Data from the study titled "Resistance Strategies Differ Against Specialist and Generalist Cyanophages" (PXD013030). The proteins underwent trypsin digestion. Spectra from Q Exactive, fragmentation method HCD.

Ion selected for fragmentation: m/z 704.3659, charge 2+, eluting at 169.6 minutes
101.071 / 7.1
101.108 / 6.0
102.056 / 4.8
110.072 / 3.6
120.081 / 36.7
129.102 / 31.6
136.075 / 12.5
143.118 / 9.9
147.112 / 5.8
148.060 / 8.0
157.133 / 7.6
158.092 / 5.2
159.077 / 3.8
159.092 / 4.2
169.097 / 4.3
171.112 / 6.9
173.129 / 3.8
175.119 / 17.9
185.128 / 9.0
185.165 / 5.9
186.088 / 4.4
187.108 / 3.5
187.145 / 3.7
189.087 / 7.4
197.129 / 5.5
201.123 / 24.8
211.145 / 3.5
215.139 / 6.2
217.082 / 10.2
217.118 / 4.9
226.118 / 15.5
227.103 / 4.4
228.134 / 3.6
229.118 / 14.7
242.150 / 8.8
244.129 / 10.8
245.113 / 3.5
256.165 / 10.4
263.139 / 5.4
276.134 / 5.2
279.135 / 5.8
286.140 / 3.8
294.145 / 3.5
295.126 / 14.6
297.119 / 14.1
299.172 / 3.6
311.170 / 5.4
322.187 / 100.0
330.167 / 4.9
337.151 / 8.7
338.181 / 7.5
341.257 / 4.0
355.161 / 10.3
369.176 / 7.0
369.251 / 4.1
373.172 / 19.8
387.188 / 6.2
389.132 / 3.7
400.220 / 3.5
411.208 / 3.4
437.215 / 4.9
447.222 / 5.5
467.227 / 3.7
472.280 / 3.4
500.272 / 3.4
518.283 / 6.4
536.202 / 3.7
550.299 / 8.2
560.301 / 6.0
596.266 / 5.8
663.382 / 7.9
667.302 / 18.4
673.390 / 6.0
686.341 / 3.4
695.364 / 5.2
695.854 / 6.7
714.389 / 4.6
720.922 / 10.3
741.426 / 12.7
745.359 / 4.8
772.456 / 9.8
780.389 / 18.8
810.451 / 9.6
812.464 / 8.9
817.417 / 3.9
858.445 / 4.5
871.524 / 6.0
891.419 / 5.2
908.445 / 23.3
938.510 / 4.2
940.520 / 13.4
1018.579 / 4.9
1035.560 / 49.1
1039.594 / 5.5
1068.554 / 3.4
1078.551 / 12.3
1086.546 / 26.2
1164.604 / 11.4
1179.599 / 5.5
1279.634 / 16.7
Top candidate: DLTGLQIAEEYR (45%) or DITGLQIAEEYR (45%)
These differ only by I and L, which have the same mass.
Fragment ions (top candidate): y1 at 175.119 | y2 at 338.181 | y3 at 467.227 | y4 at 596.266 | y5 at 667.302 | y6 at 780.389 | y7 at 908.445 | y9 at 1078.551 | y10 at 1179.599 | b2 at 229.118 | b3 at 330.167 | b4 at 387.188 | b5 at 500.272 | y1-NH3 at 158.092 | y7-NH3 at 891.419 | b4-H2O at 369.176 | a2 at 201.123 | precursor-NH3++ at 695.854 | internal-GLQ at 299.172 | internal-TGLQ at 400.220 | immonium Q at 101.071 | immonium E at 102.056 | immonium Y at 136.075